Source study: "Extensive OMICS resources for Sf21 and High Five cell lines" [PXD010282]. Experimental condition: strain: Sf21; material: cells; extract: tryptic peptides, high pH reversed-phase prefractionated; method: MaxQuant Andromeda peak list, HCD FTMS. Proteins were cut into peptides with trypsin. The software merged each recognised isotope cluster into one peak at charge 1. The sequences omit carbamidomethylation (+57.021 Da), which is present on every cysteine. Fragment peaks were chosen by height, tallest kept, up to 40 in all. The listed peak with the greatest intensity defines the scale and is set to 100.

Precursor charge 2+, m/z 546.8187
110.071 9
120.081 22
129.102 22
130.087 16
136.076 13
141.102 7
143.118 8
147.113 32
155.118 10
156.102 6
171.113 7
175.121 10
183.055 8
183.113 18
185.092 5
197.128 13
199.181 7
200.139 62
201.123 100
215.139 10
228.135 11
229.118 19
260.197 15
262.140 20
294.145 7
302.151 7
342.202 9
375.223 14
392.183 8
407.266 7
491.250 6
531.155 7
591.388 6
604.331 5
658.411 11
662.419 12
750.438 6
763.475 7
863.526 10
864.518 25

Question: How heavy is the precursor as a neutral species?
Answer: Neutral mass: 1091.623 Da; formula: (m/z − 1.00728) × 2.

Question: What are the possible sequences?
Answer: DITTALAFIK (prob. 0.99)

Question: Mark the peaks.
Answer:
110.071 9 n/a
120.081 22 imm F
129.102 22 y1-H2O
130.087 16 y1-NH3
136.076 13 n/a
141.102 7 n/a
143.118 8 n/a
147.113 32 y1
155.118 10 n/a
156.102 6 n/a
171.113 7 n/a
175.121 10 n/a
183.055 8 n/a
183.113 18 n/a
185.092 5 n/a
197.128 13 internal IT-H2O
199.181 7 n/a
200.139 62 n/a
201.123 100 a2
215.139 10 internal IT
228.135 11 n/a
229.118 19 b2
260.197 15 y2
262.140 20 n/a
294.145 7 n/a
302.151 7 n/a
342.202 9 n/a
375.223 14 n/a
392.183 8 n/a
407.266 7 y3
491.250 6 n/a
531.155 7 n/a
591.388 6 y5
604.331 5 n/a
658.411 11 n/a
662.419 12 y6
750.438 6 n/a
763.475 7 y7
863.526 10 n/a
864.518 25 y8

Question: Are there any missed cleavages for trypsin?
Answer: None were missed.

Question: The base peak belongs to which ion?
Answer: m/z 201.123 is identified as a2, representing the first 2 residues (DI), charge 1+, minus CO.